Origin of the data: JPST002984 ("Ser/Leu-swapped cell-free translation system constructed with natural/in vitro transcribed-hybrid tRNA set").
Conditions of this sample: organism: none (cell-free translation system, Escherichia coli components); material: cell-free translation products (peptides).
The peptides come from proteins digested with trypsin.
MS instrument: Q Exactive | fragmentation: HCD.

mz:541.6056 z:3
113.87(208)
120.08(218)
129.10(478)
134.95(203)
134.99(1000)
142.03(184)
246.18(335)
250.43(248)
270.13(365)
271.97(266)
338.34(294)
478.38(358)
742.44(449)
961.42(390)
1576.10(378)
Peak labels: 246.18 y2, 742.44 y7, 129.10 y1-18, 120.08 F immonium
Plausible peptides:
1. FDQDFDLPVGKDVK (0.60)
2. something unlisted (0.40)
Observed mass: 1621.795 Da